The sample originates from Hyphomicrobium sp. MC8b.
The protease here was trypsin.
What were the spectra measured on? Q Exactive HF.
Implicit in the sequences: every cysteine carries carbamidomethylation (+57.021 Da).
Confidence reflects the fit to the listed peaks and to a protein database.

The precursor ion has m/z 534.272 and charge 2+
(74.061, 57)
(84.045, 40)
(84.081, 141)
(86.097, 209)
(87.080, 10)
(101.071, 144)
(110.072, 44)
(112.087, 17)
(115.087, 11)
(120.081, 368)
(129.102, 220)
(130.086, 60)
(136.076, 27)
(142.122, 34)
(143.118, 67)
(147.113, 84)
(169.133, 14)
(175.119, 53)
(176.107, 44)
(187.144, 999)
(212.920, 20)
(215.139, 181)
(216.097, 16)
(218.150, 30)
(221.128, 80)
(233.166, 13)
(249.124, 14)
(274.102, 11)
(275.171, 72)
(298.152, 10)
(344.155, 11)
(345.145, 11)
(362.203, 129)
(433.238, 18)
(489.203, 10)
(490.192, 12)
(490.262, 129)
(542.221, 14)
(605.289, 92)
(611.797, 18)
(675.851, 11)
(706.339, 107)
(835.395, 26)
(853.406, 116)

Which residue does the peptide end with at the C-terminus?
Residue: lysine (K).

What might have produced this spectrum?
TLFTDGAAGSK - 99%

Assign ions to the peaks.
a1 (74.06) | imm K-NH3 (84.08) | imm L/I (86.10) | imm F (120.08) | y1-H2O (129.10) | y1-NH3 (130.09) | y1 (147.11) | a2 (187.14) | b2 (215.14) | int AGS (216.10) | int FT-CO (221.13) | int FT (249.12) | int TDG (274.10) | b3 (362.20) | y5 (433.24) | y6 (490.26) | y7 (605.29) | b7 (706.34) | y9-H2O (835.40) | y9 (853.41)

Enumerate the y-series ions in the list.
y1, y5, y6, y7 and y9.

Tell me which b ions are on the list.
b2, b3 and b7.